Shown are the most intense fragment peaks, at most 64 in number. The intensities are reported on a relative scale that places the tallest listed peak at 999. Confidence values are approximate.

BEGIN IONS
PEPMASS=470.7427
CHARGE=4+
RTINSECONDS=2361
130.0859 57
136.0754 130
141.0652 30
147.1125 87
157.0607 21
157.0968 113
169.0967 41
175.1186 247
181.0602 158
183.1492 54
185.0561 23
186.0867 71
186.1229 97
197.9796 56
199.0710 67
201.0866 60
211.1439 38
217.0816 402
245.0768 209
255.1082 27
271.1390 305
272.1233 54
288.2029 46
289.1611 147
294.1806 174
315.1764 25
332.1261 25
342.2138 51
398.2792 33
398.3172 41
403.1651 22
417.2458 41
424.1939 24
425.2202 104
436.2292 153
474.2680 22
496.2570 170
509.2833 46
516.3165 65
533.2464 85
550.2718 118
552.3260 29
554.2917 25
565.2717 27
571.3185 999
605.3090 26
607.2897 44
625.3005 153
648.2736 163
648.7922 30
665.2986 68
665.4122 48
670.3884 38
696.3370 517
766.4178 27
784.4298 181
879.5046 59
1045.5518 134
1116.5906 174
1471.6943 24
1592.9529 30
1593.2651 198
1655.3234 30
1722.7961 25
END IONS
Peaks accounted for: y1 +R = 175.12, y2 +N = 289.16, y3 +F = 436.23, y4 +N = 550.27, y5 +D = 665.30, b2 +AN = 186.09, b5 +EHL = 565.27, b9 = 1045.55, b10 +A = 1116.59, y4-NH3 = 533.25, y5-NH3 = 648.27
Ranked matches:
  ANEHLNRPLAVDNFNR (prob. 99%)
PTMs: none
Formula: C80H126N28O25
Intensity explained: 20%
Bonds covered: 9 of 15
Precursor neutral mass: 1878.942 Da
Stretches of unproven order: A1-N2, E3-L5, N6-L9
Probable co-eluting peptide: DEAEAMFK [z=2] - y1 = 147.11, b2 = 245.08, y2 = 294.18, y3 = 425.22, y4 = 496.26, y5 = 625.30, y6 = 696.34

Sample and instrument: The sample originates from Schistosoma mansoni. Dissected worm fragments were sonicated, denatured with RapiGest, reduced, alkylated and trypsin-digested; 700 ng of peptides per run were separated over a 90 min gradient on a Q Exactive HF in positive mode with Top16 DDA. Protease used: trypsin. The instrument in this experiment was Q Exactive HF.